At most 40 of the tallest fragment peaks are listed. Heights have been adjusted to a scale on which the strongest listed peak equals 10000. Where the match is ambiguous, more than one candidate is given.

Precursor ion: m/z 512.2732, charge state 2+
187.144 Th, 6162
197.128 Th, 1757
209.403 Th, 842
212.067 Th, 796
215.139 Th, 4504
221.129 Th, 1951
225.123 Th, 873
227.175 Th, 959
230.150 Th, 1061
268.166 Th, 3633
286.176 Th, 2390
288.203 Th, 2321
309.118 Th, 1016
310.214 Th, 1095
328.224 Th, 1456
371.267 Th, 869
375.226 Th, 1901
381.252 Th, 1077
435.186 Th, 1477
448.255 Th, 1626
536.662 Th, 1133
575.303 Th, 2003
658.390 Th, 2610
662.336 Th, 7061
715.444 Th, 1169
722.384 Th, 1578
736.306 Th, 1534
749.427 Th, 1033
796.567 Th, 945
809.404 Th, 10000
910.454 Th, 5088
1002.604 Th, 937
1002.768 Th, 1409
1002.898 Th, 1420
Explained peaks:
375.226  y3
575.303  y5
662.336  y6
809.404  y7
910.454  y8
215.139  b2
197.128  b2-H2O
187.144  a2
435.186  internal-FSAE
Putative peptide: ITFSAEVEK - firm, 99%
PTMs: none
Formula: C46H74N10O16
Theoretical neutral mass: 1022.5284 Da
Mass error: +3.3 ppm
Share of listed intensity explained: 53%
Source protein: Ferrous iron transport protein B (feoB-2, Q8KGB2)
Location: 177-185
Taxon: Chlorobaculum tepidum

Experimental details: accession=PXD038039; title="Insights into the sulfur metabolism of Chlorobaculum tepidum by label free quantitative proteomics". Sample organism: Chlorobaculum tepidum TLS. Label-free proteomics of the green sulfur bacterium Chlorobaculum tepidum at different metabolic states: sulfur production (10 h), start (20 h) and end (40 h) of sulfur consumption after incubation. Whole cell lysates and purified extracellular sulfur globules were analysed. Sample conditions: material: whole cell lysate; time: 40 hours post incubation. Cleaved with trypsin. The peptide ions were fragmented by HCD.